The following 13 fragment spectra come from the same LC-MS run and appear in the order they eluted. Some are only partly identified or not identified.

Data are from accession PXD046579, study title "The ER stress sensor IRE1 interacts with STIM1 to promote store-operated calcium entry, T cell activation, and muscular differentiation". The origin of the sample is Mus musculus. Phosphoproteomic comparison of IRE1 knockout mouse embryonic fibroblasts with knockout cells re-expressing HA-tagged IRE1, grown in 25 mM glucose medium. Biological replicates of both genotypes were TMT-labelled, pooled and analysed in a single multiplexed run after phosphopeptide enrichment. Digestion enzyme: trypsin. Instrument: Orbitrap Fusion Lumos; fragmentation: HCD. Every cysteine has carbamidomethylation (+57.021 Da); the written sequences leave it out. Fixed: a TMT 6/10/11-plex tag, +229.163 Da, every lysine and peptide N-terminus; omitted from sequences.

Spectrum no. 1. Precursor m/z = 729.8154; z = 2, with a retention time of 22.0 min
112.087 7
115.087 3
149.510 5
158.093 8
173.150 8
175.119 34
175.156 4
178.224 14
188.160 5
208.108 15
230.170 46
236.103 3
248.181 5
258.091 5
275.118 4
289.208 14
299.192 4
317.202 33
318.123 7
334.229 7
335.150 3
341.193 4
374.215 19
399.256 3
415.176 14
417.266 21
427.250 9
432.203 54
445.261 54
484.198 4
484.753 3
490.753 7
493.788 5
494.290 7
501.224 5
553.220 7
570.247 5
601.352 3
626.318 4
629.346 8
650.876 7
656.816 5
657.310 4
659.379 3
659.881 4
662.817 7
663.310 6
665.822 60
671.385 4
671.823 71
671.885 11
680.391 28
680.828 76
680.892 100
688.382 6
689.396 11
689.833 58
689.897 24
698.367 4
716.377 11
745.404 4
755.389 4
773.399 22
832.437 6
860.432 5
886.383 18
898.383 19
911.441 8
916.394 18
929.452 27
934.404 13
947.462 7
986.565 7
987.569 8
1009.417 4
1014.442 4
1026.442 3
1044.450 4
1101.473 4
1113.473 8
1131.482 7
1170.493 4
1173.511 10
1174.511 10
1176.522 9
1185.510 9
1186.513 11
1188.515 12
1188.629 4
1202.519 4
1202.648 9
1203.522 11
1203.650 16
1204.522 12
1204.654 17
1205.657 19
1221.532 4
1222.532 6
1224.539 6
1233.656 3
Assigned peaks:
112.087  Imm-R-NH3
158.093  y1-NH3
175.119  y1
230.170  cleaved tag
289.208  a1
317.202  b1
318.123  y2-NH3
335.150  y2
415.176  y3-NH3
417.266  a2
427.250  b2-H2O
432.203  y3
445.261  b2
501.224  y4-H3PO4
601.352  a4
629.346  b4
680.828  precursor-H3PO4^2
688.382  a5
698.367  b5-H2O
716.377  b5
745.404  a6
755.389  b6-H2O
773.399  b6
832.437  a7
860.432  b7
916.394  y9-H3PO4
929.452  b8-H3PO4
1009.417  b8-H2O
1044.450  y10-H3PO4
Best hit: SQPSSGSS[Phospho]PCR - confident, 99%
Calculated mass: 1457.6173 Da

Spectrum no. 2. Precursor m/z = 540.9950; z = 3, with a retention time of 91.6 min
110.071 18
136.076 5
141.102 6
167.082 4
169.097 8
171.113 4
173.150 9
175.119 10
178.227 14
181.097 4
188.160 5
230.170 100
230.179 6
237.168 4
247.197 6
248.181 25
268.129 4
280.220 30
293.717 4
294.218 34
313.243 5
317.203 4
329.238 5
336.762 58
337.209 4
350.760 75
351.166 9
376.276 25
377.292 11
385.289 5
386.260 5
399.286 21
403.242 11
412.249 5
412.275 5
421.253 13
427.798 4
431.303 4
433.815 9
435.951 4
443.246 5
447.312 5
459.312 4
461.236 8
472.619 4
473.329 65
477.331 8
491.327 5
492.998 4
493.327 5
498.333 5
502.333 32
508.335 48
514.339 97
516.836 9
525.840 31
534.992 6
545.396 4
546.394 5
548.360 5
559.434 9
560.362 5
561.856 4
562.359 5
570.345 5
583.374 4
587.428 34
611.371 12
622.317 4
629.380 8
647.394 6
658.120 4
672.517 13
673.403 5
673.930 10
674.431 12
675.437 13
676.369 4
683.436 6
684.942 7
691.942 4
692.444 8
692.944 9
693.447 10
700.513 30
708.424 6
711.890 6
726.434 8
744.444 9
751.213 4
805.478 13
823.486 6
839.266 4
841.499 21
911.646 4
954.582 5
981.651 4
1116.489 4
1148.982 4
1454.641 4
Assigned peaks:
230.170  cleaved tag
237.168  y2^2
294.218  b1^2
350.760  b2^2
376.276  y1
399.286  b3^2
412.249  y6-H3PO4^2
461.236  y6^2
473.329  y2
491.327  b5^2
508.335  precursor-H3PO4^3
525.840  b6-H3PO4^2
534.992  precursor-H2O^3
559.434  a1
587.428  b1
622.317  y3-H2O
629.380  y4-H3PO4
672.517  a2
700.513  b2
726.434  y5-H3PO4
823.486  y6-H3PO4
981.651  b5
Best hit: KLPPSS[Phospho]PK - fairly confident, 95%
Calculated mass: 1619.9620 Da

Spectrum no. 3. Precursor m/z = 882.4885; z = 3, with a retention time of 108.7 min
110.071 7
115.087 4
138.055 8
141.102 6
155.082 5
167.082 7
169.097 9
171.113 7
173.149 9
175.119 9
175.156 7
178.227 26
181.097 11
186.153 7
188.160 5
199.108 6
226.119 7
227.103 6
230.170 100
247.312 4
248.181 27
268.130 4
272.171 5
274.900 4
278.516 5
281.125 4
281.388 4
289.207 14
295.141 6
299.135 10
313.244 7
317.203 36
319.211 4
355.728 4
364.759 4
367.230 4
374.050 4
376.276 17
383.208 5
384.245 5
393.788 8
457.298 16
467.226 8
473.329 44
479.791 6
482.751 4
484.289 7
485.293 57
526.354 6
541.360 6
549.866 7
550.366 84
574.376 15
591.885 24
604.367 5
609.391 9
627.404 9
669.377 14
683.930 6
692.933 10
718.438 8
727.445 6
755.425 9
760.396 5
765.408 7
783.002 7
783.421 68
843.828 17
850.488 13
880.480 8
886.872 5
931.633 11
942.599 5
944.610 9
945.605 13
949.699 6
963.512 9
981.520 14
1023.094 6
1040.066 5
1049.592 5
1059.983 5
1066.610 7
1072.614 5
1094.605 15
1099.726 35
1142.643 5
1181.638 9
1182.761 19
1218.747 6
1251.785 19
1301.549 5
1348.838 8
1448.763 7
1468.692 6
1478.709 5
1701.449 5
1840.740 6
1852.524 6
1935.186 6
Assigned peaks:
141.102  internal-PA-CO
169.097  internal-PA
171.113  internal-PT-CO
181.097  internal-PT-H2O
199.108  internal-PT
230.170  cleaved tag
281.125  internal-PSN-H2O
289.207  a1
299.135  internal-PSN
317.203  b1
376.276  y1
457.298  a3
467.226  internal-PAPSN
473.329  y2
485.293  b3
526.354  internal-PAK
541.360  y6-H2O^2
550.366  y6^2
574.376  y3
591.885  y7-H3PO4^2
627.404  internal-PAKT
669.377  b5
683.930  y9-H3PO4^2
727.445  y10-H3PO4^2
755.425  a6
765.408  b6-H2O
783.421  b6
880.480  b7
931.633  y4
963.512  b8-H2O
981.520  b8
1066.610  a9
1094.605  b9
1099.726  y6
1181.638  b10
1182.761  y7-H3PO4
1448.763  b13-H3PO4
Best hit: SPAPSNPTLSPST[Phospho]PAKTPK - confident, 98%
Calculated mass: 2644.4446 Da

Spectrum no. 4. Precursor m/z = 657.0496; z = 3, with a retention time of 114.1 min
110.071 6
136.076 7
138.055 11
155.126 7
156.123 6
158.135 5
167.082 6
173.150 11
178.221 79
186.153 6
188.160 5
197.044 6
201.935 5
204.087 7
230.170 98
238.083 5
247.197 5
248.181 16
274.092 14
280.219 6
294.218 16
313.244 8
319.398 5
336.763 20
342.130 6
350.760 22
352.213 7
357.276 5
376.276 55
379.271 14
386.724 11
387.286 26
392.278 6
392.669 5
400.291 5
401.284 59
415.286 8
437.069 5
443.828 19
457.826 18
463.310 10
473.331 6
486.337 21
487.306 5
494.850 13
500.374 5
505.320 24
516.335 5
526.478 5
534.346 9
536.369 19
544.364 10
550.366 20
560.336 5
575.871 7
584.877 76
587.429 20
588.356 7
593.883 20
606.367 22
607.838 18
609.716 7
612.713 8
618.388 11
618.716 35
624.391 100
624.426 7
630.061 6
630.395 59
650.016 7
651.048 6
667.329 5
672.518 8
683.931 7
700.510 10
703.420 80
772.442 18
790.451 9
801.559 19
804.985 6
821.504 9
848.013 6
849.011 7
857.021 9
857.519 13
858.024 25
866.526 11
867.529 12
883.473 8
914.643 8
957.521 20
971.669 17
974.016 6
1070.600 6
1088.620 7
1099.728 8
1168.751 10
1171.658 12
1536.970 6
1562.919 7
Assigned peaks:
230.170  cleaved tag
294.218  b1^2
350.760  b2^2
352.213  y4^2
376.276  y1
386.724  y5-H3PO4^2
392.278  b3-H2O^2
401.284  b3^2
457.826  b4^2
486.337  b5^2
487.306  y2-H2O
505.320  y2
550.366  b6^2
584.877  b7-H3PO4^2
587.429  b1
588.356  y3-H2O
606.367  y3
624.391  precursor-H3PO4^3
651.048  precursor-H2O^3
672.518  a2
683.931  b9-H3PO4^2
700.510  b2
703.420  y4
772.442  y5-H3PO4
801.559  b3
914.643  b4
957.521  y7-H3PO4
971.669  b5
1070.600  y8-H3PO4
1099.728  b6
1168.751  b7-H3PO4
1171.658  y9-H3PO4
Best hit: KITIGQS[Phospho]PTEK - confident, 99%
Calculated mass: 1968.1265 Da

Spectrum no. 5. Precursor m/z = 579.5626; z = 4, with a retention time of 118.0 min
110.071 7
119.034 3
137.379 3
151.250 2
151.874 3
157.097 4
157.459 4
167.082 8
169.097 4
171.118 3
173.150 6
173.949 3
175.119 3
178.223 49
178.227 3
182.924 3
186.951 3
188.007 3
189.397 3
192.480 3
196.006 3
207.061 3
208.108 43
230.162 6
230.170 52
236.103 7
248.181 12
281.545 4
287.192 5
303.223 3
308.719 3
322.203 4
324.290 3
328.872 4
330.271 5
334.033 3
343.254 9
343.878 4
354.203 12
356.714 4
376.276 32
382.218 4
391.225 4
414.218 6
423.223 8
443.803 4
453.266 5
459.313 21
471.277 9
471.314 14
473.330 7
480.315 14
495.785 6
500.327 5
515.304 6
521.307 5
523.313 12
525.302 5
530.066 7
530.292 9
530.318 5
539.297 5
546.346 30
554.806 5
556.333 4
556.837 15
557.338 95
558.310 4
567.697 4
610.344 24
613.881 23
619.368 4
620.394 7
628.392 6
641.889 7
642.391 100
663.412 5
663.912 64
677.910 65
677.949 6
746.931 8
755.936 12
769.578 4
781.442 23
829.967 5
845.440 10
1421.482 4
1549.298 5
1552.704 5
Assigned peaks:
230.170  cleaved tag
287.192  b1
322.203  y4-CH4SO^2
354.203  y4^2
376.276  y1
453.266  b3-H2O
459.313  y2-CH4SO
471.277  b3
471.314  b5^2
523.313  y2
530.318  internal-KGD
546.346  y3-CH4SO
557.338  b7^2
610.344  y3
613.881  b8^2
642.391  b9^2
677.910  b10^2
755.936  b12-H3PO4^2
Best hit: GPSLKGDLGASS[Phospho]PSM[Oxidation]K - leaning, 75%; or GPSLKGDLGAS[Phospho]SPSM[Oxidation]K - doubtful, 20%

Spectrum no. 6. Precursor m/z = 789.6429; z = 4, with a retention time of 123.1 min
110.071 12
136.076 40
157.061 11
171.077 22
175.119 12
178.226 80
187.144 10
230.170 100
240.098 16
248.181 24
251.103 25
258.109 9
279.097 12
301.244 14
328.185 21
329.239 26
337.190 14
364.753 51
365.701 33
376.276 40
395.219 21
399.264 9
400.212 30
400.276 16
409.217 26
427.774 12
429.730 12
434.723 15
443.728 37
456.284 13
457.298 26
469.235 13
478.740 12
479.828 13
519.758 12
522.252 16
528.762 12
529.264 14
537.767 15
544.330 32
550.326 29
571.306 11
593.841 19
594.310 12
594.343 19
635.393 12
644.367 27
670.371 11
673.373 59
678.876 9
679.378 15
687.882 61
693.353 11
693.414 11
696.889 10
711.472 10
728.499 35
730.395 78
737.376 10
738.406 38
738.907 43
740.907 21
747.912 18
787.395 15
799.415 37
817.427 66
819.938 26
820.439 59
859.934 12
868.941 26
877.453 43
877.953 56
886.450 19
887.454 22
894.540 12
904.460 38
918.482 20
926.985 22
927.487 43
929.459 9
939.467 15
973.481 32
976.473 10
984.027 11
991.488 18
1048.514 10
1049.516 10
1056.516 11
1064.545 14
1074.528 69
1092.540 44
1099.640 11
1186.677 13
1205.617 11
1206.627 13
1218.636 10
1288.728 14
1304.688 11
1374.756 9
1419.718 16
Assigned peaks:
136.076  Imm-Y
230.170  cleaved tag
251.103  internal-DY-CO
279.097  internal-DY
301.244  a1
328.185  internal-LVD
329.239  b1
364.753  y4^2
376.276  y1
399.264  y5-H3PO4^2
400.276  b2
427.774  y6-H3PO4^2
456.284  y7-H3PO4^2
457.298  b3
544.330  b4
550.326  y9-H3PO4^2
593.841  y10-H3PO4^2
594.343  y10-H3PO4^2+i
644.367  y11-H3PO4^2
673.373  b5
687.882  y12-H3PO4^2
693.353  y11^2
711.472  y4-NH3
728.499  y4
730.395  b6
738.406  y13-H3PO4^2
738.907  y13-H3PO4^2+i
787.395  y13^2
799.415  b7-H2O
817.427  b7
819.938  y14-H3PO4^2
877.453  y15-H3PO4^2
877.953  y15-H3PO4^2+i
886.450  b8-H2O
904.460  b8
926.985  y16-H3PO4^2
927.487  y16-H3PO4^2+i
973.481  b9-H2O
991.488  b9
1064.545  a10
1074.528  b10-H2O
1092.540  b10
1099.640  y9-H3PO4
1186.677  y10-H3PO4
1205.617  b11
1206.627  b11+i
1304.688  b12
1374.756  y12-H3PO4
1419.718  b13
Best hit: VAGSEGSSSTLVDYTSTSSTGGS[Phospho]PVRK - confident, 99%
Calculated mass: 3154.5437 Da

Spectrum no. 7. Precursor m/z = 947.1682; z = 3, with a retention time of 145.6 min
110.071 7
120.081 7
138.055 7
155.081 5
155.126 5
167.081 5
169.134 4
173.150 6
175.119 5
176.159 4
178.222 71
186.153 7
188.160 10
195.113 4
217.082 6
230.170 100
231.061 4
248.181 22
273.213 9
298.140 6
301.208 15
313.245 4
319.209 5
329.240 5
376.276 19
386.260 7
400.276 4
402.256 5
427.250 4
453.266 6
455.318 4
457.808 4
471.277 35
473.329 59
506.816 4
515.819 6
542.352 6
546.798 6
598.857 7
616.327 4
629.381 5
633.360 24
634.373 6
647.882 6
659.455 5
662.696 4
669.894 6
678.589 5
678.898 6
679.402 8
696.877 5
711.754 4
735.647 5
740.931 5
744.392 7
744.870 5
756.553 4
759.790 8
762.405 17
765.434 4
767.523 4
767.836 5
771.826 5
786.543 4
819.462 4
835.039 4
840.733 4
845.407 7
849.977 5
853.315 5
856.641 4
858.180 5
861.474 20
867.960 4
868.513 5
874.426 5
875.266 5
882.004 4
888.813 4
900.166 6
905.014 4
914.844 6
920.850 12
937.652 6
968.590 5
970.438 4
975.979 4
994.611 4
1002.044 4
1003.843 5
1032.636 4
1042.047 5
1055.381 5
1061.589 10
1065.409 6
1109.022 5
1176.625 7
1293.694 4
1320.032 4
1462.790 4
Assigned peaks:
230.170  cleaved tag
273.213  a1
301.208  b1
376.276  y1
402.256  b2
455.318  y2-H2O
471.277  b3-H3PO4
473.329  y2
506.816  b6-H3PO4^2
542.352  internal-PKS
546.798  b6-H2O^2
598.857  b8-H3PO4^2
629.381  internal-KSPS
633.360  y3
634.373  b9-H3PO4^2
669.894  b10-H3PO4^2
744.392  y4-H2O
762.405  y4
861.474  y5
1061.589  y7
1176.625  y8
Best hit: ATS[Phospho]PKSPSAALNDSLVECPK - tentative, 55%; or ATSPKS[Phospho]PSAALNDSLVECPK - doubtful, 35%; or ATSPKSPS[Phospho]AALNDSLVECPK - doubtful, 5%

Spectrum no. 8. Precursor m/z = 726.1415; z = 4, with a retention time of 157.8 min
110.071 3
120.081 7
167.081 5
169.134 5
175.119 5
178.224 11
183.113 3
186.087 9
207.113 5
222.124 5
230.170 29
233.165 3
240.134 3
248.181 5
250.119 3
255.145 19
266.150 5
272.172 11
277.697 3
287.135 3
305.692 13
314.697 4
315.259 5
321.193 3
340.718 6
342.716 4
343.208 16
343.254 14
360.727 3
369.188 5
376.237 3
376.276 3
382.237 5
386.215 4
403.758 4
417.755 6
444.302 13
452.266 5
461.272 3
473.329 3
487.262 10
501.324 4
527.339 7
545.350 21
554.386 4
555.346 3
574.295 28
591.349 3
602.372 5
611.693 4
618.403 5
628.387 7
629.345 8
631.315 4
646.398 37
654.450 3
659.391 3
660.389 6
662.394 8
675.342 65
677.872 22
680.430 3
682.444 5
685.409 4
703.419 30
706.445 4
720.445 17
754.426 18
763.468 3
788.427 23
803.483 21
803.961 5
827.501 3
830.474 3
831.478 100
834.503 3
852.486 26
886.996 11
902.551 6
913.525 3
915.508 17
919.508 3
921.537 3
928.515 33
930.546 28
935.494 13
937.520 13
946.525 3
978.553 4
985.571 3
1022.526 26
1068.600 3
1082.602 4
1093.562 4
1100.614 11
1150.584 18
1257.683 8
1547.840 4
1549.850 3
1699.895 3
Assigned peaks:
120.081  Imm-F
175.119  y1
186.087  internal-GQ
230.170  cleaved tag
255.145  y2-NH3
272.172  y2
287.135  internal-TGQ
315.259  a1
343.254  b1
369.188  y3-NH3
386.215  y3
444.302  b2
487.262  y4
527.339  b3-H2O
545.350  b3
554.386  internal-PVK
574.295  y5
618.403  a4
628.387  b4-H2O
646.398  b4
675.342  y6
682.444  internal-PVKGA
685.409  b5-H2O
703.419  b5
754.426  y12^2
788.427  y7
803.483  a6
803.961  y13^2
827.501  b12-H3PO4^2
831.478  b6
852.486  y14^2
886.996  y15-H3PO4^2
902.551  a7
913.525  b7-NH3
930.546  b7
935.494  y8
937.520  y16-H3PO4^2
1022.526  y9
1093.562  y10
1100.614  b9-H3PO4
1150.584  y11
Best hit: LTTTGQVTS[Phospho]PVKGASFITSTNPR - confident, 98%
Calculated mass: 2900.5414 Da

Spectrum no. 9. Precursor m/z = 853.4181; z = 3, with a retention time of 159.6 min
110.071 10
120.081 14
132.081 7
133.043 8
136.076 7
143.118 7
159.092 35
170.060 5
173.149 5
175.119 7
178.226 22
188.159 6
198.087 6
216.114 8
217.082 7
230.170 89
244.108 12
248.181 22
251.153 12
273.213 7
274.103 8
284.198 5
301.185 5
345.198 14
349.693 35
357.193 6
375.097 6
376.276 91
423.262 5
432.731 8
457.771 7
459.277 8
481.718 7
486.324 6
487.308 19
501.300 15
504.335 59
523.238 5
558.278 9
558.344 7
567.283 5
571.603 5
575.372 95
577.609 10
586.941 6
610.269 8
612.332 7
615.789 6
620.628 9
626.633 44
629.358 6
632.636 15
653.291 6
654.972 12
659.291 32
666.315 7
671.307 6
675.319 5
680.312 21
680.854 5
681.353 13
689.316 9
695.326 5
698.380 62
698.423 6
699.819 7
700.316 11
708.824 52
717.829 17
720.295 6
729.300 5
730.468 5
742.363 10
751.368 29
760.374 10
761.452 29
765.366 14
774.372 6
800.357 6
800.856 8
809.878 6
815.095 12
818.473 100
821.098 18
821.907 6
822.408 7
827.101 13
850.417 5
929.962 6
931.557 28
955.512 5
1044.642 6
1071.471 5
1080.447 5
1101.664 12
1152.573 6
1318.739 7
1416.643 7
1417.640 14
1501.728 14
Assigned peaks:
133.043  Imm-C(cam)
159.092  Imm-W
216.114  internal-GW-CO
217.082  internal-SE
230.170  cleaved tag
244.108  internal-GW
251.153  b2^2
274.103  internal-SEG
284.198  internal-GLL
345.198  b1
349.693  b4-H3PO4^2
357.193  internal-LGW
376.276  y1
457.771  y6-NH3^2
481.718  b6-H2O^2
486.324  y2-H2O
487.308  y2-NH3
501.300  b2
504.335  y2
558.344  y3-NH3
575.372  y3
612.332  b3-NH3
615.789  b9-H3PO4^2
629.358  b3
680.312  b10-H3PO4^2
698.380  b4-H3PO4
708.824  b11-H3PO4^2
720.295  b10-H2O^2
729.300  b10^2
761.452  y4
765.366  b12-H3PO4^2
818.473  y5
821.907  b13-H3PO4^2
822.408  b13-H3PO4^2+i
850.417  b14-H3PO4^2
931.557  y6
1044.642  y7
1101.664  y8
1416.643  b11-H3PO4
Best hit: DRQS[Phospho]PSTCSEGLLGWAQK - confident, 98%
Calculated mass: 2557.2402 Da

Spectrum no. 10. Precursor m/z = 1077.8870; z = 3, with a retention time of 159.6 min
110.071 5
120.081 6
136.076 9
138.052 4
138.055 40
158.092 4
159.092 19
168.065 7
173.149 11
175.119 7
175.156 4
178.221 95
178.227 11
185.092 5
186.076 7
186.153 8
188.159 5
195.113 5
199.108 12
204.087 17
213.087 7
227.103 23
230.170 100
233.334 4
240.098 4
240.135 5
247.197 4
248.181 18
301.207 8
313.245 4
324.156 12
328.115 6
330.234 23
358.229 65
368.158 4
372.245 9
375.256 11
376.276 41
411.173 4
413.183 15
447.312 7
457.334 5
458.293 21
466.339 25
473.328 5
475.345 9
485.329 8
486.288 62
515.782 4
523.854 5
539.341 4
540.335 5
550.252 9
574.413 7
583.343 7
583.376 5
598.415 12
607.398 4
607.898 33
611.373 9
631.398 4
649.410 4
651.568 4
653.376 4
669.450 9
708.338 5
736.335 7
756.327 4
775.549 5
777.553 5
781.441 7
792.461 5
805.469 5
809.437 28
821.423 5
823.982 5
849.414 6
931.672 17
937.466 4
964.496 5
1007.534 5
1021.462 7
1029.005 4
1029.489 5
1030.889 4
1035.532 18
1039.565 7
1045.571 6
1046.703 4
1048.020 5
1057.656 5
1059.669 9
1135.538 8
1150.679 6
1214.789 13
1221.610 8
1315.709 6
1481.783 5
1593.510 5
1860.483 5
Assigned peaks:
159.092  Imm-W
230.170  cleaved tag
324.156  internal-PPE
330.234  a1
358.229  b1
376.276  y1
413.183  internal-PEW
457.334  y2-H2O
458.293  a2
466.339  y4^2
475.345  y2
486.288  b2
523.854  y5^2
550.252  internal-PPEPE
574.413  y3
583.343  b3
607.898  y7^2
736.335  internal-PPEPEW
781.441  a5
809.437  b5
931.672  y4
1007.534  a7
1035.532  b7
1046.703  y5
1214.789  y7
1221.610  b8
Best hit: QQPPEPEWIGDGEGTS[Phospho]PADKVVK - fairly confident, 90%; or QQPPEPEWIGDGEGT[Phospho]SPADKVVK - doubtful, 10%
Calculated mass: 3230.6469 Da

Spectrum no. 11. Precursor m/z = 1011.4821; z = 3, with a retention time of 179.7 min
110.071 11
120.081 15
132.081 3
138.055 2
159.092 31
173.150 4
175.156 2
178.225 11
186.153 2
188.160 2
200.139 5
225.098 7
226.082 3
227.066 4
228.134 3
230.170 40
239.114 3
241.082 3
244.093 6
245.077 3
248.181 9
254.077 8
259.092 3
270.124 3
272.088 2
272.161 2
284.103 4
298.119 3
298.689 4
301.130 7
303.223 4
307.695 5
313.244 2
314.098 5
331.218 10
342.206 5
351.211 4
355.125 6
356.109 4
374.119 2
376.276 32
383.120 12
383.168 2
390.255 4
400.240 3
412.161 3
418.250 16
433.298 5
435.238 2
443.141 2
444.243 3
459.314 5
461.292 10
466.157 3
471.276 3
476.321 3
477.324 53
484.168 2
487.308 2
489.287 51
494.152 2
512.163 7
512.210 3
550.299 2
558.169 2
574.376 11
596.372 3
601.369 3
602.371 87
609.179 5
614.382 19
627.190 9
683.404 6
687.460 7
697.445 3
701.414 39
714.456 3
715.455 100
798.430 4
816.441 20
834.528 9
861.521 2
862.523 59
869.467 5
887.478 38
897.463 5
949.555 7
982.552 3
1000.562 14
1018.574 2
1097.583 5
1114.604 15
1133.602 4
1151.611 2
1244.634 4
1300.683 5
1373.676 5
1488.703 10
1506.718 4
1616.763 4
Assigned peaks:
110.071  Imm-H
120.081  Imm-F
159.092  Imm-W
200.139  internal-NI-CO
225.098  internal-SH
227.066  internal-DE-H2O
228.134  internal-NI
230.170  cleaved tag
239.114  internal-HT
241.082  internal-EE-H2O
244.093  internal-DQ
245.077  internal-DE
259.092  internal-EE
272.161  internal-SAL
298.689  y3-H2O^2
301.130  internal-WN
303.223  a1
307.695  y3^2
331.218  b1
342.206  y4-H2O^2
351.211  y4^2
356.109  internal-DEE-H2O
374.119  internal-DEE
376.276  y1
390.255  a2
400.240  b2-H2O
418.250  b2
435.238  y6-H2O^2
444.243  y6^2
459.314  y2-H2O
461.292  a3
471.276  b3-H2O
477.324  y2
489.287  b3
574.376  a4
596.372  y3-H2O
602.371  b4
614.382  y3
683.404  y4-H2O
687.460  a5
697.445  b5-H2O
701.414  y4
715.455  b5
798.430  y5-H2O
816.441  y5
834.528  a6
862.523  b6
869.467  y6-H2O
887.478  y6
949.555  b7
982.552  y7-H2O
1000.562  y7
1018.574  b8-H3PO4
1097.583  y8-NH3
1114.604  y8
1133.602  b9-H3PO4
1300.683  y9
1506.718  b12-H3PO4
Best hit: TSALLFSS[Phospho]DEEDQWNIADSHTK - fairly confident, 95%
Calculated mass: 3031.4218 Da

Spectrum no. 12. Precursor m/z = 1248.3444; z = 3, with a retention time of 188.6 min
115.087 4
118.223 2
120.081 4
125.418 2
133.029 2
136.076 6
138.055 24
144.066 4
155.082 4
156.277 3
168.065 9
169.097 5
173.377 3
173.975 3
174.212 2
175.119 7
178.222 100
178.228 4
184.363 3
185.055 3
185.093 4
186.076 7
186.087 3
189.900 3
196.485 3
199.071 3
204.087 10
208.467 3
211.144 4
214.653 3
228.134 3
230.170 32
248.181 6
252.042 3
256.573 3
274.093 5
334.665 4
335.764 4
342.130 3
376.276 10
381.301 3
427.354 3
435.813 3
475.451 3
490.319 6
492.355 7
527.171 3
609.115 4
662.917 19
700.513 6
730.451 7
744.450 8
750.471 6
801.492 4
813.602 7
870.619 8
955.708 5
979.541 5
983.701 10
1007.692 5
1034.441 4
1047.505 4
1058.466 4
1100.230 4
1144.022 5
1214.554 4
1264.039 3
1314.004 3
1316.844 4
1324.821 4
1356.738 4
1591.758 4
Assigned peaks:
120.081  Imm-F
136.076  Imm-Y
230.170  cleaved tag
342.130  internal-PED
376.276  y1
435.813  b4^2
490.319  y2
492.355  b5^2
662.917  b8^2
700.513  b2
744.450  b9^2
750.471  y4
813.602  b3
870.619  b4
955.708  a5
979.541  y6
983.701  b5
1324.821  b8
1356.738  y9
Best hit: KLLGLPEDYLYGQSTSYLTYNDFINK - fairly confident, 90%
Calculated mass: 3742.0114 Da

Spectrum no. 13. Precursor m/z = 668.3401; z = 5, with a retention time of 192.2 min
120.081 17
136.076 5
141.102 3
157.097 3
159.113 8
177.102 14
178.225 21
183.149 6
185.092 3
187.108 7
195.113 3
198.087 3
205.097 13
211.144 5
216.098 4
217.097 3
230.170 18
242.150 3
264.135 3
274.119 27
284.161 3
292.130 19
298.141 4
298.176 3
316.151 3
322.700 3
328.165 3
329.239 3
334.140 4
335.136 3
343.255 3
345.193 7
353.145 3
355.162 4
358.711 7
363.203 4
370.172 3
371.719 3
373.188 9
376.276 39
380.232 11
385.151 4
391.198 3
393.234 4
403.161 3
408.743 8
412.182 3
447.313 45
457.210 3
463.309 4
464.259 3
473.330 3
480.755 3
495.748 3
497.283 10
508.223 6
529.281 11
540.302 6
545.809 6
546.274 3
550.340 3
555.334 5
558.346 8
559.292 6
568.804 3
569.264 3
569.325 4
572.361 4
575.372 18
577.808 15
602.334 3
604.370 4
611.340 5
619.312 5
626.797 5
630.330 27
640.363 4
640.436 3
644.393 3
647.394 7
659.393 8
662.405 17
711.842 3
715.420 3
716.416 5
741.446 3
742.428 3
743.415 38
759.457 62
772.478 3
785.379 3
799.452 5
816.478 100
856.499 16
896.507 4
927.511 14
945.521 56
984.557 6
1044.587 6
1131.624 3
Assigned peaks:
230.170  cleaved tag
298.176  internal-SPI
358.711  y5-H3PO4^2
376.276  y1
463.309  y2
480.755  y7-H3PO4^2
529.281  y8-H3PO4^2
550.340  y3
559.292  b3
569.264  y8-H2O^2
577.808  y9-H3PO4^2
602.334  a4
626.797  y9^2
630.330  b4
647.394  y4
715.420  a5
716.416  y5-H3PO4
743.415  b5
856.499  b6
984.557  b7
Best hit: EAEALLQSMGLTTDSPIVPPPM[Oxidation]S[Phospho]PSSK - confident, 99%
Calculated mass: 3336.6640 Da